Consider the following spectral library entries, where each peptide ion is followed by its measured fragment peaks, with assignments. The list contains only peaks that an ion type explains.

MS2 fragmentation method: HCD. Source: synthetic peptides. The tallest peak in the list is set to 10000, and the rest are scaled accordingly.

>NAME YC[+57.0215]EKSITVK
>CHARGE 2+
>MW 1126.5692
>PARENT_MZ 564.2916
m/e	Relative	Annotation
129.102	2266	y1-18
130.086	1093	y1-17
136.076	3143	imm Y
147.113	5344	y1
246.181	2167	y2
296.106	1459	a2
324.101	5618	b2
347.229	1190	y3
432.698	380	b7-18^2
441.705	427	b7^2
453.144	1914	b3
460.313	619	y4
482.235	390	b8-18^2
482.760	8935	y8^2
529.332	514	y5-18
547.345	2469	y5
555.287	5433	p-18^2
675.440	2874	y6
763.345	614	b6-18
781.354	937	b6
786.469	660	y7-18
804.482	10000	y7
864.391	742	b7-18
882.403	2350	b7
963.461	1836	b8-18
981.471	3826	b8
Conf.: 99%